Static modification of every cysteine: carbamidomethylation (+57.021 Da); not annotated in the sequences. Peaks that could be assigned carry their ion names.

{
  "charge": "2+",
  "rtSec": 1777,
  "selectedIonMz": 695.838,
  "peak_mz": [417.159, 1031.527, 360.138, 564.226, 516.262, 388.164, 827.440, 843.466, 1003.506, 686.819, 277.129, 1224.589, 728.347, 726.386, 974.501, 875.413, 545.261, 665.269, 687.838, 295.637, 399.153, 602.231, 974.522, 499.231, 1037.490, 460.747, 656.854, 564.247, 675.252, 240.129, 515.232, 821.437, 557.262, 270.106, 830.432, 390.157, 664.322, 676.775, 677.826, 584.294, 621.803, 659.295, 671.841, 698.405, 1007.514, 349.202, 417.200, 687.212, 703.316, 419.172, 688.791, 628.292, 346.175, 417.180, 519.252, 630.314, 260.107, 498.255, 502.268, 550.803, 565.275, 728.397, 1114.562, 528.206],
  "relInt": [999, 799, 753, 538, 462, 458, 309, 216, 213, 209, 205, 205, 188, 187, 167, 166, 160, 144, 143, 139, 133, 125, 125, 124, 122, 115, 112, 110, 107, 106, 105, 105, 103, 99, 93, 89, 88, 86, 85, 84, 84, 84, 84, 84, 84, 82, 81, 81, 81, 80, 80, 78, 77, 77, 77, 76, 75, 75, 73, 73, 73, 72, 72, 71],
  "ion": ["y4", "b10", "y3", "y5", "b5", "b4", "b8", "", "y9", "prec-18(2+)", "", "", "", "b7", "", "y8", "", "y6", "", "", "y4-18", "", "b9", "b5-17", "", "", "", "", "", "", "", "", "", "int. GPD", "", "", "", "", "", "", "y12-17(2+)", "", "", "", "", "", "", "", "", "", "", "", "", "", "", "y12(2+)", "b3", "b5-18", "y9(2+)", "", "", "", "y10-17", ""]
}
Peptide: MGAQKPLTFGPDE
Match confidence: very strong
Mods: none
Molecular formula: C61H95N15O20S
Monoisotopic mass: 1389.6599 Da
Matched intensity: 58%
Bonds covered: 8 of 12
From protein: Phosphomannomutase/phosphoglucomutase (CCNA_02347, A0A0H3CAF5)
Observed mass: 1389.661 Da
Cleavage: one end was not made by the enzyme

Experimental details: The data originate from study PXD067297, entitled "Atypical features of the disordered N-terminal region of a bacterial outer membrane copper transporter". The sample comes from Caulobacter vibrioides NA1000. The sample: strain: NA1000; medium: PYE. The proteins underwent trypsin digestion. The mass spectrometer was timsTOF Pro.